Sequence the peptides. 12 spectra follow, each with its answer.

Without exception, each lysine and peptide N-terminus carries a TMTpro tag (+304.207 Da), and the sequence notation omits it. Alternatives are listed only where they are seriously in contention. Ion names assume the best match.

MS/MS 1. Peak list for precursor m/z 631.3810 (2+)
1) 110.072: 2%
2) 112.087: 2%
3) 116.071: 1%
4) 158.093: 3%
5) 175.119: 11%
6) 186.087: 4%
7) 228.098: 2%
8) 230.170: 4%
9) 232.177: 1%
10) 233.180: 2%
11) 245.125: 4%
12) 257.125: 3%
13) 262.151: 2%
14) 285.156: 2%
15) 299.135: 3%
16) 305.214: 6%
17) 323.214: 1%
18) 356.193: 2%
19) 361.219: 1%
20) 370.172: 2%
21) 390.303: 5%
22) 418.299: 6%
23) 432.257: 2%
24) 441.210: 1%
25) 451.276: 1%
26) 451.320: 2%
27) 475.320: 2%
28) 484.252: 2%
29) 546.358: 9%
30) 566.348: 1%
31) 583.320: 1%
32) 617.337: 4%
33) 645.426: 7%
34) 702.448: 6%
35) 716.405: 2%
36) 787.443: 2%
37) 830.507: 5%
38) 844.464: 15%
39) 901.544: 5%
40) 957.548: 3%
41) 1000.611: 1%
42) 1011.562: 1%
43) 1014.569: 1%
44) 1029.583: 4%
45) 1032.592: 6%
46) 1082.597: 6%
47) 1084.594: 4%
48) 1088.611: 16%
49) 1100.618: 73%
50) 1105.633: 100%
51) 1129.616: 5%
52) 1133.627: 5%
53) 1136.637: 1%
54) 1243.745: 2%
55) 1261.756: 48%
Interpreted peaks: y1+ at 175.119; y2+ at 262.151; y3+ at 361.219; y4+ at 432.257; y6+ at 617.337; y7+ at 716.405; y8+ at 787.443; y9+ at 844.464; b1+ at 418.299; b2+ at 475.320; b3+ at 546.358; b4+ at 645.426; b5+ at 702.448; b6+ at 830.507; b7+ at 901.544; b8+ at 1000.611; y1-NH3+ at 158.093; y2-NH3+ at 245.125; a1+ at 390.303; precursor+ at 1261.756; int GQA at 257.125; int VGQ at 285.156; int AVGQ at 356.193; immonium R-NH3 at 112.087; intact tag at 305.214
Peptide: IGAVGQAVSR
Assignment confidence: 0.99
Mass error: -0.0 ppm

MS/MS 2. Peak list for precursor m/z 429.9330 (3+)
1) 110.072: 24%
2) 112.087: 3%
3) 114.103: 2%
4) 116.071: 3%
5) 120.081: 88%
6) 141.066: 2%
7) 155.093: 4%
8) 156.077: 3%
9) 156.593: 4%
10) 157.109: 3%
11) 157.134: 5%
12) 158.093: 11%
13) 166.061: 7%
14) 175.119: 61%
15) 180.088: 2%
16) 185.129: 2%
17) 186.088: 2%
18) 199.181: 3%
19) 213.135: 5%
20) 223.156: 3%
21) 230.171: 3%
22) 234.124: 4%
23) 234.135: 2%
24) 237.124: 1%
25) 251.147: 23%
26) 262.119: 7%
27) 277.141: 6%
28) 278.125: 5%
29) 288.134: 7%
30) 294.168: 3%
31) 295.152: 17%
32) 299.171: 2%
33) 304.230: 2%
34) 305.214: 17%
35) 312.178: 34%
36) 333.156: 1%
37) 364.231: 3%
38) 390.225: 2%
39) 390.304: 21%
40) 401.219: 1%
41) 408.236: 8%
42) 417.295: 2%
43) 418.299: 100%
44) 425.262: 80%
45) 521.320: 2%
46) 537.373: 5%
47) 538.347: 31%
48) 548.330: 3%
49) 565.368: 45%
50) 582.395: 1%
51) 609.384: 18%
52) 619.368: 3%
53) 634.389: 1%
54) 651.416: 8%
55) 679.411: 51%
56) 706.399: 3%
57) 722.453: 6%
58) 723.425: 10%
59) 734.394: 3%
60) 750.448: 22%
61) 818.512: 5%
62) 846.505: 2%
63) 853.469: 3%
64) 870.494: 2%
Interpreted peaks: y1+ at 175.119; y2+ at 312.178; y2++ at 156.593; y3+ at 425.262; y3++ at 213.135; y4+ at 538.347; y5+ at 609.384; y6+ at 723.425; y7+ at 870.494; b1+ at 418.299; b2+ at 565.368; b3+ at 679.411; b4+ at 750.448; y1-H2O+ at 157.109; y1-NH3+ at 158.093; y2-H2O+ at 294.168; y2-NH3+ at 295.152; y3-NH3+ at 408.236; y4-NH3+ at 521.320; y6-NH3+ at 706.399; y7-NH3+ at 853.469; b5-NH3+ at 846.505; b7-H2O++ at 548.330; a1+ at 390.304; a2+ at 537.373; a3+ at 651.416; a4+ at 722.453; int AI-CO at 157.134; int AI at 185.129; int NA at 186.088; int FN-CO at 234.124; int FN at 262.119; int NAI at 299.171; int FNA at 333.156; immonium H at 110.072; immonium R-NH3 at 112.087; immonium F at 120.081; intact tag at 305.214
Peptide: LFNAIIHR
Assignment confidence: 0.99
Mass error: -0.9 ppm

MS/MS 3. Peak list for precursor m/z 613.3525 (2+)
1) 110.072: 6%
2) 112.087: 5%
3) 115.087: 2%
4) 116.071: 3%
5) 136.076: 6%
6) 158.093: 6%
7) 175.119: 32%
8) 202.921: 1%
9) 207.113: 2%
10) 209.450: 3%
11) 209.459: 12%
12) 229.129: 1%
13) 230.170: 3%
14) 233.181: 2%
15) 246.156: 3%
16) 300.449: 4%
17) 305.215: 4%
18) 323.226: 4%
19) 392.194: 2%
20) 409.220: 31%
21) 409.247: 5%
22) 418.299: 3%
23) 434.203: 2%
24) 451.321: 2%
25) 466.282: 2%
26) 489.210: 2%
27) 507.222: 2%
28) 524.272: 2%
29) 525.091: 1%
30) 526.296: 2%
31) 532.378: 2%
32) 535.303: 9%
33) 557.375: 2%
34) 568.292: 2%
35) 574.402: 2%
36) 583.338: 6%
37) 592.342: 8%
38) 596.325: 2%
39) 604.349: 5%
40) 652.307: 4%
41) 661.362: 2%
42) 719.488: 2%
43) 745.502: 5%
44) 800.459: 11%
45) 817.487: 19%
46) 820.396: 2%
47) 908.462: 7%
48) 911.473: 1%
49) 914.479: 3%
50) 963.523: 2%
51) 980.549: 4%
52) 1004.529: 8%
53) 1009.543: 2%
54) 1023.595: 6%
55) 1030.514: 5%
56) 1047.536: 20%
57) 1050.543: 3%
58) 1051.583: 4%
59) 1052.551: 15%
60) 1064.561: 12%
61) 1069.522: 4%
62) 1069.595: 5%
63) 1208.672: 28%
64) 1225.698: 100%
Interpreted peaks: y1+ at 175.119; y2+ at 246.156; y3+ at 409.220; y5+ at 652.307; b1+ at 418.299; b2+ at 574.402; b4+ at 817.487; b4++ at 409.247; b5+ at 980.549; b6+ at 1051.583; b6++ at 526.296; y1-NH3+ at 158.093; y2-NH3+ at 229.129; y3-NH3+ at 392.194; y4-NH3+ at 507.222; b2-NH3+ at 557.375; b4-NH3+ at 800.459; b5-NH3+ at 963.523; a6+ at 1023.595; precursor-H2O++ at 604.349; precursor+ at 1225.698; immonium R-NH3 at 112.087; immonium Y at 136.076; intact tag at 305.215
Peptide: LRQDYAR
Assignment confidence: 0.90
Mass error: +0.4 ppm

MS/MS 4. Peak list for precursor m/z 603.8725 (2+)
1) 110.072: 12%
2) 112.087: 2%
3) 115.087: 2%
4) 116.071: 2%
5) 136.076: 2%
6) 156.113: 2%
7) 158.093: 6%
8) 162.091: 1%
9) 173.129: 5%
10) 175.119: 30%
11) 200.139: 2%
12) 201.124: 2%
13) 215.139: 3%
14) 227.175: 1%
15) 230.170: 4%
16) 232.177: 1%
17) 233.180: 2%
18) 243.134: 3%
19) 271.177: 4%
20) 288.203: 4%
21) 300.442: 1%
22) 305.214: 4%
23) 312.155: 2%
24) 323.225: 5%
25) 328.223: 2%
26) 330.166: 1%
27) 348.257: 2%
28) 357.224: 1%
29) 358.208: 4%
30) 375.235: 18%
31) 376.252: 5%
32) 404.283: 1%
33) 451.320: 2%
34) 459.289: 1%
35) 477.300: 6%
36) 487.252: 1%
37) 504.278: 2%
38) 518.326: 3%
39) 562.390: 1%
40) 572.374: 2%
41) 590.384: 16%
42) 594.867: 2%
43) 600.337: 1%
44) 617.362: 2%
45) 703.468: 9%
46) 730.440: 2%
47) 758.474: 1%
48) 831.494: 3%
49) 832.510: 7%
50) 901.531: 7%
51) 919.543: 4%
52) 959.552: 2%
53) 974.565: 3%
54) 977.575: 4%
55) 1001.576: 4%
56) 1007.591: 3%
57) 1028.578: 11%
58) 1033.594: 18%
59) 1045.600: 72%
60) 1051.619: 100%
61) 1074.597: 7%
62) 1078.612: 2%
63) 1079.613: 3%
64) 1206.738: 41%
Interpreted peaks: y1+ at 175.119; y2+ at 288.203; y3+ at 375.235; y4+ at 504.278; y5+ at 617.362; y6+ at 730.440; y7+ at 831.494; b1+ at 376.252; b2+ at 477.300; b3+ at 590.384; b4+ at 703.468; b5+ at 832.510; b6+ at 919.543; y1-NH3+ at 158.093; y2-NH3+ at 271.177; y3-H2O+ at 357.224; y3-NH3+ at 358.208; y4-NH3+ at 487.252; y5-NH3+ at 600.337; b2-H2O+ at 459.289; b3-H2O+ at 572.374; b6-H2O+ at 901.531; a1+ at 348.257; a3+ at 562.390; precursor-H2O++ at 594.867; precursor+ at 1206.738; int LES-H2O at 312.155; int TLL at 328.223; int LES at 330.166; immonium R-NH3 at 112.087; intact tag at 305.214
Peptide: ATLLESIR
Assignment confidence: 0.99
Mass error: +0.0 ppm

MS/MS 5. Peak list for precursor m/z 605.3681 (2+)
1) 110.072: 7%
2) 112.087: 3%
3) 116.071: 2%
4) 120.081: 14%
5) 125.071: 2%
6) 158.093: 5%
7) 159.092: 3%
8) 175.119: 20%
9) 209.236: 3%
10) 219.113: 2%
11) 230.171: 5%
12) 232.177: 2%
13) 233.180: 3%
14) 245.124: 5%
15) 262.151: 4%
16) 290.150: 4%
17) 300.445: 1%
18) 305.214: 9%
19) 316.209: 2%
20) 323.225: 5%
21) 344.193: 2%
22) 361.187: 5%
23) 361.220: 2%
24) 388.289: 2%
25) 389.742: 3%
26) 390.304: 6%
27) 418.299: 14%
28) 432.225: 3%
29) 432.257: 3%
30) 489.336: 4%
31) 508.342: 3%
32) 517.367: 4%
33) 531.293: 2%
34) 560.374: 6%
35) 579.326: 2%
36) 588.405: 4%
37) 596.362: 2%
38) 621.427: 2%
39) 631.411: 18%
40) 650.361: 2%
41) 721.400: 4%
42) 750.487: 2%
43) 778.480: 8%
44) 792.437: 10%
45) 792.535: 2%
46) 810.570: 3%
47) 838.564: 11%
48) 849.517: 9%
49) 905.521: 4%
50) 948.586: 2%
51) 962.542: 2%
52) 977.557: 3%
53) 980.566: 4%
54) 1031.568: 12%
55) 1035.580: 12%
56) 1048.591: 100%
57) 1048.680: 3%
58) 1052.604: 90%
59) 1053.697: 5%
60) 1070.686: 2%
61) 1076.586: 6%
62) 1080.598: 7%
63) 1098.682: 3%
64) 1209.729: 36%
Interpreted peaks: y1+ at 175.119; y2+ at 262.151; y3+ at 361.220; y4+ at 432.257; y5+ at 579.326; y6+ at 650.361; y7+ at 721.400; y8+ at 792.437; b1+ at 418.299; b2+ at 489.336; b3+ at 560.374; b4+ at 631.411; b5+ at 778.480; b6+ at 849.517; b7+ at 948.586; y1-NH3+ at 158.093; y2-NH3+ at 245.124; y3-NH3+ at 344.193; a1+ at 390.304; a5+ at 750.487; precursor-H2O++ at 596.362; precursor+ at 1209.729; int AAF at 290.150; int AAAF at 361.187; immonium R-NH3 at 112.087; immonium F at 120.081; intact tag at 305.214
Peptide: LAAAFAVSR
Assignment confidence: 0.99
Mass error: +1.2 ppm

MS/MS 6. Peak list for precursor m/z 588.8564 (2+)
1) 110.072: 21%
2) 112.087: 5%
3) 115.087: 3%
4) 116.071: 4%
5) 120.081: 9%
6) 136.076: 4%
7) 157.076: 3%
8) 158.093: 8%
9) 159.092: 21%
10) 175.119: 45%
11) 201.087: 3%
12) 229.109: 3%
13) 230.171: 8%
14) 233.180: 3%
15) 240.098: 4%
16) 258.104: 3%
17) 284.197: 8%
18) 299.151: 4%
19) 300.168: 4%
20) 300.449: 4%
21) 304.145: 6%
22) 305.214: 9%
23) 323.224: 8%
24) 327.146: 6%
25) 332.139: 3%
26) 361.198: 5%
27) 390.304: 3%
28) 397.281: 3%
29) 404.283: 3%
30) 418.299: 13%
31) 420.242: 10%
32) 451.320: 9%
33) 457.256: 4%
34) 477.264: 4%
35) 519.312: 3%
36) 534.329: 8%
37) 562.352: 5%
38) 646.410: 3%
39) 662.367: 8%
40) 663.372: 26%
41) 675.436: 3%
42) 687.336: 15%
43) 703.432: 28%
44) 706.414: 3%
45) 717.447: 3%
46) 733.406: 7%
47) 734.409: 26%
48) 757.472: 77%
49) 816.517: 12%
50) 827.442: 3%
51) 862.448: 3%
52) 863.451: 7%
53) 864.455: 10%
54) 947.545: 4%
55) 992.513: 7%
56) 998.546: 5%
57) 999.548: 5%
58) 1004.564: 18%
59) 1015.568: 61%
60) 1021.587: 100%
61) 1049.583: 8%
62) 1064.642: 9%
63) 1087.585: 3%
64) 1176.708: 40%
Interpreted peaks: y1+ at 175.119; y2+ at 361.198; y6+ at 757.472; b1+ at 420.242; b2+ at 477.264; b4+ at 703.432; b5+ at 816.517; y1-NH3+ at 158.093; y3-NH3+ at 457.256; a3+ at 562.352; a4+ at 675.436; precursor+ at 1176.708; int GLL at 284.197; int GLLL at 397.281; immonium R-NH3 at 112.087; immonium W at 159.092; intact tag at 305.214
Peptide: DGLLLWR
Assignment confidence: 0.90
Mass error: -0.4 ppm

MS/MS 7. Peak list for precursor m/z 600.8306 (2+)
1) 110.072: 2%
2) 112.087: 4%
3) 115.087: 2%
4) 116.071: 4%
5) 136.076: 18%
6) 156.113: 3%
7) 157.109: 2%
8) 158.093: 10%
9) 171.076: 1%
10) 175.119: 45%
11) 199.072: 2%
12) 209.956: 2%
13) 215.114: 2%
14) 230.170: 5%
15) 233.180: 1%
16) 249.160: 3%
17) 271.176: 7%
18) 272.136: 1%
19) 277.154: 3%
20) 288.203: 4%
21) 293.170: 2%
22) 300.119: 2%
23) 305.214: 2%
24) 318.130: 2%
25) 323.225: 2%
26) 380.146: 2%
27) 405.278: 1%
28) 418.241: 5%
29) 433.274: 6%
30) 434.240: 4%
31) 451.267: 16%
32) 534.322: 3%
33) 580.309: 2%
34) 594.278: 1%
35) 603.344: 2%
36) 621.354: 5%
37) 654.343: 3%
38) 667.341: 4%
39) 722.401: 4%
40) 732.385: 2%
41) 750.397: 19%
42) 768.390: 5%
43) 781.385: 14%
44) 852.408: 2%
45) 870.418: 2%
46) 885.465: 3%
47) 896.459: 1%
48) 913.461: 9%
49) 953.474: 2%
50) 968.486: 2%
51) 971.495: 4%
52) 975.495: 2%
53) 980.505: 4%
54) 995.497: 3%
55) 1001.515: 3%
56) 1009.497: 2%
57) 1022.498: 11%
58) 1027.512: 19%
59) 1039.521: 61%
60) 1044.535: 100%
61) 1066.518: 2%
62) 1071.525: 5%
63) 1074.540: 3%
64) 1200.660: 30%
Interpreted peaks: y1+ at 175.119; y2+ at 288.203; y3+ at 451.267; y4+ at 580.309; y5+ at 667.341; y6+ at 768.390; b1+ at 433.274; b2+ at 534.322; b3+ at 621.354; b4+ at 750.397; b5+ at 913.461; y1-H2O+ at 157.109; y1-NH3+ at 158.093; y2-NH3+ at 271.176; y3-NH3+ at 434.240; b3-H2O+ at 603.344; b4-H2O+ at 732.385; a1+ at 405.278; a4+ at 722.401; a5+ at 885.465; precursor+ at 1200.660; int TSE-H2O at 300.119; int TSE at 318.130; int SEY at 380.146; immonium R-NH3 at 112.087; immonium Y at 136.076; intact tag at 305.214
Peptide: QTSEYLR
Assignment confidence: 0.99
Mass error: -0.4 ppm

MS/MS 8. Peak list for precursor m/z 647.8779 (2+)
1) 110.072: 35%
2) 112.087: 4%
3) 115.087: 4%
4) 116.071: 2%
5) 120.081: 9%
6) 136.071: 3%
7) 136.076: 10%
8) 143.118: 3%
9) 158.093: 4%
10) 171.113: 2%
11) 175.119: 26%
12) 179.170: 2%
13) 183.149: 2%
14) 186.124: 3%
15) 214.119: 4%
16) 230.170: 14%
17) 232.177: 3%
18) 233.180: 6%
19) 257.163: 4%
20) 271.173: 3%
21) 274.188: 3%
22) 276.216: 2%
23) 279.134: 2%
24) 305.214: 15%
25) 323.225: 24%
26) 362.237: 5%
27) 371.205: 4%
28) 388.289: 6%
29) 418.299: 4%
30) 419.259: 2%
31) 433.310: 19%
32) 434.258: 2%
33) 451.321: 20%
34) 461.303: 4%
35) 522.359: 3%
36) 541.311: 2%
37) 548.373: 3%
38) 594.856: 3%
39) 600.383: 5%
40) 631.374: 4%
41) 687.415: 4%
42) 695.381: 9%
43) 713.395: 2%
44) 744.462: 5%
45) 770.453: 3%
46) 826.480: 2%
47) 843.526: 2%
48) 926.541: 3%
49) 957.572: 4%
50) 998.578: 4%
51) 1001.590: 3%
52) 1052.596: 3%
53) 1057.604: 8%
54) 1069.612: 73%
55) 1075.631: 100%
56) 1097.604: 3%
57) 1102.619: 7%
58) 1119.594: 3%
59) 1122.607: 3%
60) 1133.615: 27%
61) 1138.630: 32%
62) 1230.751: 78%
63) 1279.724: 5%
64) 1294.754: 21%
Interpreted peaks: y1+ at 175.119; y2+ at 274.188; y5+ at 600.383; y6+ at 687.415; b1+ at 362.237; b2+ at 461.303; y1-NH3+ at 158.093; y2-NH3+ at 257.163; y3-NH3+ at 371.205; y7-CH4SO+ at 770.453; b4-CH4SO+ at 631.374; b5-CH4SO+ at 744.462; b6-CH4SO+ at 843.526; b7-CH4SO+ at 957.572; b8-H2O+ at 1102.619; a2+ at 433.310; precursor+ at 1294.754; immonium R-NH3 at 112.087; intact tag at 305.214
Peptide: GVM(ox)SLVNVR
Assignment confidence: 0.90
Mass error: +1.0 ppm

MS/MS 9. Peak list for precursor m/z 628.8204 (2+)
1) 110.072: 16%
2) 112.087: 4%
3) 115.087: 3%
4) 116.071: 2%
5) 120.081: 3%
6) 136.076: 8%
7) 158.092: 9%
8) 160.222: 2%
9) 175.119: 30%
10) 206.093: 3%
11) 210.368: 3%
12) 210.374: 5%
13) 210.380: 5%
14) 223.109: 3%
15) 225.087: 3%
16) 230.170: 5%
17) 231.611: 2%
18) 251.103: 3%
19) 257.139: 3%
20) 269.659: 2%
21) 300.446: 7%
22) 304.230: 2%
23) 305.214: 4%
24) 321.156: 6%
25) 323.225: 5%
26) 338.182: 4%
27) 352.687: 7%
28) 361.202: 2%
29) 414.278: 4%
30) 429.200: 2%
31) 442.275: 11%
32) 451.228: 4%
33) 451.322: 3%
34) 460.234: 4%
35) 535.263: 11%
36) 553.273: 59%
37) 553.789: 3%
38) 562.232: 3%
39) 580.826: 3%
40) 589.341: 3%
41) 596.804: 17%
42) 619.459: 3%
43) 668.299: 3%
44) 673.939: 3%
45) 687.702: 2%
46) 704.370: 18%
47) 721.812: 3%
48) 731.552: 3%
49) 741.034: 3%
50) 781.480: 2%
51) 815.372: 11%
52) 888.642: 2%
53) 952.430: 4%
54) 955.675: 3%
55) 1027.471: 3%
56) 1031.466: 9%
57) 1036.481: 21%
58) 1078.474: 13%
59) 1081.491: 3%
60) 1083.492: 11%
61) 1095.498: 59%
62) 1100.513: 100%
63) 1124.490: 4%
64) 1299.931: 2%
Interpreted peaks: y1+ at 175.119; y2+ at 338.182; y4+ at 553.273; y5+ at 668.299; y6+ at 815.372; b1+ at 442.275; b2+ at 589.341; b3+ at 704.370; b5++ at 460.234; y1-NH3+ at 158.092; y2-NH3+ at 321.156; y4-H2O+ at 535.263; b5-H2O++ at 451.228; a1+ at 414.278; immonium H at 110.072; immonium R-NH3 at 112.087; immonium F at 120.081; immonium Y at 136.076; intact tag at 305.214
Peptide: HFDQSYR
Assignment confidence: 0.90
Mass error: -0.6 ppm

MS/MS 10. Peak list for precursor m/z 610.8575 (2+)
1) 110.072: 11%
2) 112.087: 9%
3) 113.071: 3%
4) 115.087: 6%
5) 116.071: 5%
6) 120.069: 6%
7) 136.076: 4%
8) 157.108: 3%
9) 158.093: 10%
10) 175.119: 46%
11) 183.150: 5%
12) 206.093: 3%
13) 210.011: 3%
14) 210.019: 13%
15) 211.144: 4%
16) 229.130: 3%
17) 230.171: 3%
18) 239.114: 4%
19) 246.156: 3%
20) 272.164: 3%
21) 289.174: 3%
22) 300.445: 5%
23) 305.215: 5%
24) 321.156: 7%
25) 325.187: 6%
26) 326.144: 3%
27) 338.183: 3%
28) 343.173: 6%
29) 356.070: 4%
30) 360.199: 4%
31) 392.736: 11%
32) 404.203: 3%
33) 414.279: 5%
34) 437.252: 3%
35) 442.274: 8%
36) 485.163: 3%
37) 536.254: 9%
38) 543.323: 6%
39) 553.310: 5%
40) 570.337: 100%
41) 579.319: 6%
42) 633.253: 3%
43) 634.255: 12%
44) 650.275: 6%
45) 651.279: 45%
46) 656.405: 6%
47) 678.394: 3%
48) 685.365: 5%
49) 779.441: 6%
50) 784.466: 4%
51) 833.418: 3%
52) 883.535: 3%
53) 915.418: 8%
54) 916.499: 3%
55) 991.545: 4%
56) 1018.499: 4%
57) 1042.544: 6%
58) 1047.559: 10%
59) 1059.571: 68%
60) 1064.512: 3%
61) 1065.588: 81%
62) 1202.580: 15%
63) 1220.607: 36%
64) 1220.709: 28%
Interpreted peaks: y1+ at 175.119; y2+ at 338.183; y3+ at 437.252; y5+ at 678.394; y6+ at 779.441; b1+ at 442.274; b2+ at 543.323; b3+ at 656.405; b4+ at 784.466; b4++ at 392.736; b5+ at 883.535; y1-H2O+ at 157.108; y1-NH3+ at 158.093; y2-NH3+ at 321.156; a1+ at 414.279; precursor+ at 1220.709; immonium H at 110.072; immonium R-NH3 at 112.087; immonium Y at 136.076; intact tag at 305.215
Peptide: HTIQVYR
Assignment confidence: 0.98
Mass error: +0.5 ppm

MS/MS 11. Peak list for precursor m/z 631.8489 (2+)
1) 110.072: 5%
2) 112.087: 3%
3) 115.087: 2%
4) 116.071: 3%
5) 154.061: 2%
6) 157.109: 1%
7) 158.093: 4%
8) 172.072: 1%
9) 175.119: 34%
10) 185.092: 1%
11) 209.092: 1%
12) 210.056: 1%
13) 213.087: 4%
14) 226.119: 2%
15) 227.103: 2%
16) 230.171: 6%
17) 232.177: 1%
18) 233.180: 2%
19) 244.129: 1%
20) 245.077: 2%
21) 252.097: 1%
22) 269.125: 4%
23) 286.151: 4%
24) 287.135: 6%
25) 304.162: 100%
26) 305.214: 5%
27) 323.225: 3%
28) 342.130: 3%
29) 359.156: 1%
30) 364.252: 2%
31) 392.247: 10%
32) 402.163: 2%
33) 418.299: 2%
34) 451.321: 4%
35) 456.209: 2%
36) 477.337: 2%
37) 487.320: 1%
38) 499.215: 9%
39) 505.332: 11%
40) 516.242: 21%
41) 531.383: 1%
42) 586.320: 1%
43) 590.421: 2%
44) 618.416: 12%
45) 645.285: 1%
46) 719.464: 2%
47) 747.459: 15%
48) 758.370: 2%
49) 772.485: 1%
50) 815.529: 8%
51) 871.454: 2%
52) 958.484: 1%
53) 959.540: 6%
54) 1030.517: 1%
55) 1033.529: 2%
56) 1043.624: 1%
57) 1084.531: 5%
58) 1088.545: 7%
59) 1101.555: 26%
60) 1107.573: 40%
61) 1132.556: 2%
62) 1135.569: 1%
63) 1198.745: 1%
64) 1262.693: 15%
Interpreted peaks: y1+ at 175.119; y2+ at 304.162; y4+ at 516.242; y5+ at 645.285; y6+ at 758.370; y7+ at 871.454; b1+ at 392.247; b2+ at 505.332; b3+ at 618.416; b4+ at 747.459; b6+ at 959.540; y1-H2O+ at 157.109; y1-NH3+ at 158.093; y2-H2O+ at 286.151; y2-NH3+ at 287.135; y3-NH3+ at 402.163; y4-NH3+ at 499.215; b2-H2O+ at 487.320; a1+ at 364.252; a2+ at 477.337; a3+ at 590.421; a4+ at 719.464; precursor+ at 1262.693; int PD-CO at 185.092; int EP-H2O at 209.092; int PD at 213.087; int EP at 227.103; int DE at 245.077; int EPD at 342.130; immonium R-NH3 at 112.087; intact tag at 305.214
Peptide: SLLEPDER
Assignment confidence: 0.99
Mass error: -0.5 ppm

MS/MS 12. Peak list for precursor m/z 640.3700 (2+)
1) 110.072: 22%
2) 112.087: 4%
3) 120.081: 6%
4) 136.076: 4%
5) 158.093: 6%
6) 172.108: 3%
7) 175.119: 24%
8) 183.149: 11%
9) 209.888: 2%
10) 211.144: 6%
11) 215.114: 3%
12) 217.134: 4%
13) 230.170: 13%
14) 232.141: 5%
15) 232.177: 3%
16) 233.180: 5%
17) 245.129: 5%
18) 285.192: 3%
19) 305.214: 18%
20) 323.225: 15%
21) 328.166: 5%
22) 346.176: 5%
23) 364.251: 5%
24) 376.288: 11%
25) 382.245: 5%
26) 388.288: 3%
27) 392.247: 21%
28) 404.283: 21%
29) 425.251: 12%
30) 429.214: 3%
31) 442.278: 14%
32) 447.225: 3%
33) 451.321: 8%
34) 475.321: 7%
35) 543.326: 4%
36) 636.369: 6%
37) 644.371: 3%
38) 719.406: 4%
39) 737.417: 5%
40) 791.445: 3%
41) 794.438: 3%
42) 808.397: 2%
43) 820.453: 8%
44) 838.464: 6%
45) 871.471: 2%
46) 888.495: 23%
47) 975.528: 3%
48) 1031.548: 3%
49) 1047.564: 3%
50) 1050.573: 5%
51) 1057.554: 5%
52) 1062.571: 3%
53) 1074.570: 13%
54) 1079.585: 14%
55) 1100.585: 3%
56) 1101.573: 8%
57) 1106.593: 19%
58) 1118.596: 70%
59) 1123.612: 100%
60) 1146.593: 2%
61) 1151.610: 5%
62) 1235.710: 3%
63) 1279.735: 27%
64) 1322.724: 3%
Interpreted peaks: y1+ at 175.119; y2+ at 232.141; y4+ at 442.278; y5+ at 543.326; y6+ at 644.371; y7+ at 791.445; y8+ at 888.495; b1+ at 392.247; b3+ at 636.369; b4+ at 737.417; b5+ at 838.464; y1-NH3+ at 158.093; y2-NH3+ at 215.114; y4-NH3+ at 425.251; y8-NH3+ at 871.471; b4-H2O+ at 719.406; b5-H2O+ at 820.453; a1+ at 364.251; precursor+ at 1279.735; int PFT-H2O at 328.166; int PFT at 346.176; int PFTT at 447.225; immonium R-NH3 at 112.087; immonium F at 120.081; intact tag at 305.214
Peptide: SPFTTPIGR
Assignment confidence: 0.99
Mass error: -0.2 ppm

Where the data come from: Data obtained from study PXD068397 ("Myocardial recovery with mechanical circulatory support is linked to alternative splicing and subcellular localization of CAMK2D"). Origin (species): Homo sapiens. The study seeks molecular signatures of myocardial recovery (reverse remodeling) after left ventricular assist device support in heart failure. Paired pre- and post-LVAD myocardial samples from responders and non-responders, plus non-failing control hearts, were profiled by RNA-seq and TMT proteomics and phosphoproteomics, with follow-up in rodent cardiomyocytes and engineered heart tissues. The protease here was trypsin. Measured on Q Exactive HF-X. These are deconvoluted peaks, so an ion of higher charge, the precursor included, can appear at its 1+ m/z.